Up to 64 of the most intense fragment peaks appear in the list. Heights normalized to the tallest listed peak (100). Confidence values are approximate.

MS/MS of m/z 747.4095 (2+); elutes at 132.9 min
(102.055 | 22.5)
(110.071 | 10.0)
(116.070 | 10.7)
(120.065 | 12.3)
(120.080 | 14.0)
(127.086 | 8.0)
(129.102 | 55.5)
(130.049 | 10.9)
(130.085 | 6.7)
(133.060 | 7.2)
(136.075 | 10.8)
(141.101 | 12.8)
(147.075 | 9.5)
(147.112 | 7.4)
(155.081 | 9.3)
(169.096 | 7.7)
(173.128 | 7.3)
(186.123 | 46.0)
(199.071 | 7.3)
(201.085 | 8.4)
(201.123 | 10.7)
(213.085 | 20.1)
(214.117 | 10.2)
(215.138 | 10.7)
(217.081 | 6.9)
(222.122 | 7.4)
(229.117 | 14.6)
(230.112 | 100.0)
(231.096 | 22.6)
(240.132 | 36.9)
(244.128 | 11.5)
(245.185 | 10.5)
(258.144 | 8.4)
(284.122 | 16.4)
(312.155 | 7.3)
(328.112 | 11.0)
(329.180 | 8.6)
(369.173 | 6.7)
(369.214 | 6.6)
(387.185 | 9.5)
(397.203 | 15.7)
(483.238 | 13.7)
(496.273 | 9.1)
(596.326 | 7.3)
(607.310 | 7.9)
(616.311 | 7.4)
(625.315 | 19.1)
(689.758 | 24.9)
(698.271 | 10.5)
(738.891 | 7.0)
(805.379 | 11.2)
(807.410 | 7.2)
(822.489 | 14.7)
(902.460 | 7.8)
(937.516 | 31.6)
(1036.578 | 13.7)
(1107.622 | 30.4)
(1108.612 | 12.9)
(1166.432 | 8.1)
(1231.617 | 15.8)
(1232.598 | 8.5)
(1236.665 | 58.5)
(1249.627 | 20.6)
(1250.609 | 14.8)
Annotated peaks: 245.185 -> y2, 483.238 -> y4, 596.326 -> y5, 822.489 -> y7, 937.516 -> y8, 1036.578 -> y9, 1107.622 -> y10, 1236.665 -> y11, 258.144 -> b2, 387.185 -> b3, 1249.627 -> b11, 625.315 -> b11^2+, 240.132 -> b2-18, 369.173 -> b3-18, 1231.617 -> b11-18, 1232.598 -> b11-17, 616.311 -> b11-18^2+, 102.055 -> a1, 738.891 -> p-17^2+, 329.180 -> int. KEA
Sequence: EKEAVDLIISELI plus a sodium ion in place of a proton (+21.982 Da), site not determined
Match probability: 0.90
Protein match: ATPase (GXM18_12065, A0ABX6J7V3)
Measured neutral mass: 1492.804 Da

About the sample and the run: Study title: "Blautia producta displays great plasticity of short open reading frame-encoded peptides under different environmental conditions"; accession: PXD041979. Sample organism: Blautia producta ATCC 27340 = DSM 2950. The sample: strain: DSM 2950; genome: CP039126; material: cells; time: exponential phase; medium: YCFA; extract: low-molecular-weight fraction, basic depletion (ACN/TEAB). Digestion protease: trypsin. Precursors were fragmented using HCD.